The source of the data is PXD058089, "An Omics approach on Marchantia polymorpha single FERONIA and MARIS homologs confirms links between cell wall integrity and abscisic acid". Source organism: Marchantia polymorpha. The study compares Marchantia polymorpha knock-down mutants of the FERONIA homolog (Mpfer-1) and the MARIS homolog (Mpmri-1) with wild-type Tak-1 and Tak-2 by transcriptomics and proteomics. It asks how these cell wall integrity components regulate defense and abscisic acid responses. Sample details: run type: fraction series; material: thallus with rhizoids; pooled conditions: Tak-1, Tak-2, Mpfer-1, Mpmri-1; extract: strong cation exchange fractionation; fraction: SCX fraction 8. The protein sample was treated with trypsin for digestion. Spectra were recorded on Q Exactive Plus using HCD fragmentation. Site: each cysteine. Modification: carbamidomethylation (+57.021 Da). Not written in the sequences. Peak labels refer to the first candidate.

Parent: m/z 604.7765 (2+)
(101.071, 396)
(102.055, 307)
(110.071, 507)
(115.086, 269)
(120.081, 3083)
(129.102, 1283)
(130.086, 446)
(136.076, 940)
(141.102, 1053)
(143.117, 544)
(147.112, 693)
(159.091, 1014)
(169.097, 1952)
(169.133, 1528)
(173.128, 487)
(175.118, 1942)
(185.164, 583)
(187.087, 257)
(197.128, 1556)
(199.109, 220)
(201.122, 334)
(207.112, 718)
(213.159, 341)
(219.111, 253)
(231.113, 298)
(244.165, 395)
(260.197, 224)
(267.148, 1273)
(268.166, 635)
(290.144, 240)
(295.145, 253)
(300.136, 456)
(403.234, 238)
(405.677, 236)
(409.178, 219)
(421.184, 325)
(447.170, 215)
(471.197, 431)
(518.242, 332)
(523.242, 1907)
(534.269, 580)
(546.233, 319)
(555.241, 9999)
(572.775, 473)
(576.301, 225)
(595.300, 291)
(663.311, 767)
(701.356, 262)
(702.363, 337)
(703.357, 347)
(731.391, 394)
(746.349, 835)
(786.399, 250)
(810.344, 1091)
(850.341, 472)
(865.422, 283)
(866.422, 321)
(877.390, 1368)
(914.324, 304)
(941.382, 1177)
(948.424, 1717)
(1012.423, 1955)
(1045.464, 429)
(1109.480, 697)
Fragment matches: 175.118 y1 | 290.144 y2 | 421.184 y3 | 534.269 y4 | 663.311 y5 | 810.344 y6 | 405.677 y6++ | 941.382 y7 | 471.197 y7++ | 1012.423 y8 | 1109.480 y9 | 555.241 y9++ | 197.128 b2 | 268.166 b3 | 746.349 y6-CH4SO | 877.390 y7-CH4SO | 948.424 y8-CH4SO | 523.242 y9-CH4SO++ | 169.133 a2 | 572.775 p-CH4SO++ | 141.102 int PA-CO | 169.097 int PA | 300.136 int PAM | 447.170 int PAMM[+15.9949] | 102.055 imm E
Leading candidate: VPAMM[+15.9949]ELMDR (0.99)
Modifications: oxidation on M5
Matched intensity: 63%
Bonds covered: 9 of 9
Neutral mass: 1207.538 Da